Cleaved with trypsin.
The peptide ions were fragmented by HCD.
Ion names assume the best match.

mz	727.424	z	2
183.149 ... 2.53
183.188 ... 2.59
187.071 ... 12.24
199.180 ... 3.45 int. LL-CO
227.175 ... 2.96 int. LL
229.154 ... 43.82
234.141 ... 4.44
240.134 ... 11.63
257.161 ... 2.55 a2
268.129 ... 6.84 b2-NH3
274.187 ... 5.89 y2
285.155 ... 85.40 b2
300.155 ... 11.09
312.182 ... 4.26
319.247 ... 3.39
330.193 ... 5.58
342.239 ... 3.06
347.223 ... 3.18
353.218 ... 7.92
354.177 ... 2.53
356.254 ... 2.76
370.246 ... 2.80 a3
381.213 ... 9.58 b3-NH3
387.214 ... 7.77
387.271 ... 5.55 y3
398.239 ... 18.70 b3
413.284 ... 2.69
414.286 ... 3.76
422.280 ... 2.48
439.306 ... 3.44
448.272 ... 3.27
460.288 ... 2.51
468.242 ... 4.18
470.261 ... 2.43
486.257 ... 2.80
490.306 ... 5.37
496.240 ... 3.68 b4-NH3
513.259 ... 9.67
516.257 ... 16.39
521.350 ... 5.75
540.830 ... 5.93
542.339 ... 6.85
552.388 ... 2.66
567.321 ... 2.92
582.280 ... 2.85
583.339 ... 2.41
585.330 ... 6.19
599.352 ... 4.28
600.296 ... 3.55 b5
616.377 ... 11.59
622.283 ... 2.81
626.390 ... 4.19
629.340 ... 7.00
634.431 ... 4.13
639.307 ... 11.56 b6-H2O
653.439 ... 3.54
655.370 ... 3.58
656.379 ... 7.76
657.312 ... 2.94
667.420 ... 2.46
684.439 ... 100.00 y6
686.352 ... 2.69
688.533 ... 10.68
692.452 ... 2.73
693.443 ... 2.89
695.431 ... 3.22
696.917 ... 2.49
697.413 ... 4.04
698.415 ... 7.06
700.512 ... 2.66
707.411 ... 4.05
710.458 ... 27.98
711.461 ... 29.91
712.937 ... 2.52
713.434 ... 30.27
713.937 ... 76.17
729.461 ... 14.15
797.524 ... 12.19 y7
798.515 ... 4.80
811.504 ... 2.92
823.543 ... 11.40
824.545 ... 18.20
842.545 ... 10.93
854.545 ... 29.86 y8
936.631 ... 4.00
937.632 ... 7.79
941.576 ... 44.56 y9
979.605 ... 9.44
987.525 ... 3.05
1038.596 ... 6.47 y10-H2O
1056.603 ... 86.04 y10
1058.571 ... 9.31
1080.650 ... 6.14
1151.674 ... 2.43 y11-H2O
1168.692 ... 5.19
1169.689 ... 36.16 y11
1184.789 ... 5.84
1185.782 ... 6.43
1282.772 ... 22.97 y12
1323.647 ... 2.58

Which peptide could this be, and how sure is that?
1) (carb)-QLLDSGLPSLLVR (0.99)

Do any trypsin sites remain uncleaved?
The peptide contains none.

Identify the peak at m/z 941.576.
The peak at m/z 941.576 is the ion y9, which here means the last 9 residues (SGLPSLLVR), charge 1+.

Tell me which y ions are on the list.
y2, y3, y6, y7, y8, y9, y10, y11 and y12.

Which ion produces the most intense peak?
m/z 684.439 is y6: the last 6 residues (PSLLVR), charge 1+.